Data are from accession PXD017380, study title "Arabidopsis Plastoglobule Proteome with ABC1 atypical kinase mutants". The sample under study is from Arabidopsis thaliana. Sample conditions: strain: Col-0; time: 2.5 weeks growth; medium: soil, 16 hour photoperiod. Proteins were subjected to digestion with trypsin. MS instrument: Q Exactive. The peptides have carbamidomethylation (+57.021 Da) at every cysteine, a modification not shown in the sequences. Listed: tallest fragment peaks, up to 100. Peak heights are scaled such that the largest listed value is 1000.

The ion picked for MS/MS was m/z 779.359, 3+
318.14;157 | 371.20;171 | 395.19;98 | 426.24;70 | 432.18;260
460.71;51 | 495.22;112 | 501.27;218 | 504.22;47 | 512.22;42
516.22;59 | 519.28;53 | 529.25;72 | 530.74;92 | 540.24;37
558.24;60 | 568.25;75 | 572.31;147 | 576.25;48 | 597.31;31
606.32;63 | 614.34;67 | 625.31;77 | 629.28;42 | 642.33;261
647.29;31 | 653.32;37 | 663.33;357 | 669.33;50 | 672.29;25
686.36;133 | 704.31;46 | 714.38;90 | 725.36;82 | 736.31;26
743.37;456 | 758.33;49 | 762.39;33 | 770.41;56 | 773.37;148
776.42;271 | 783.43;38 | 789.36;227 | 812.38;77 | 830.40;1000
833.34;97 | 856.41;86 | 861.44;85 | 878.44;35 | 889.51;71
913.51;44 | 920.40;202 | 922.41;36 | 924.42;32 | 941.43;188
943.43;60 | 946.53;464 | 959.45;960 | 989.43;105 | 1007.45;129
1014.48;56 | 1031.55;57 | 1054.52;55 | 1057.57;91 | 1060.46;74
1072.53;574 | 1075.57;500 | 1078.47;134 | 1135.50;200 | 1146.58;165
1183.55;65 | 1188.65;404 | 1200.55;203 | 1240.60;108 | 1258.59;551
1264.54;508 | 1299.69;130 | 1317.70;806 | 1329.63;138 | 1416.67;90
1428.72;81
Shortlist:
- M(+15.99)GINPIM(+15.99)MSAGELESGNAGEPAK [0.55]
- M(+15.99)GINPIMM(+15.99)SAGELESGNAGEPAK [0.45]
Peak assignments (top candidate): y9 (830.40); y10 (959.45); y11 (1072.53); y13 (1258.59); b12 (1264.54); y8 (743.37); b6 (642.33); b7 (789.36); y5 (501.27); b8 (920.40); b11 (1135.50); y10-H2O (941.43); y6 (572.31); y14 (1329.63); b10 (1078.47); y7 (686.36); b9 (1007.45); y13-H2O (1240.60); b9-H2O (989.43); y15 (1416.67); b8-CH4SO (856.41); y8-H2O (725.36); b6-NH3 (625.31); b10-H2O (1060.46); b5 (529.25); a6 (614.34); y12-H2O (1183.55); b10-CH4SO (1014.48); y11-H2O (1054.52); internal PIM(+15.99)MS (576.25); b5-NH3 (512.22); internal PIM(+15.99)MSA (647.29)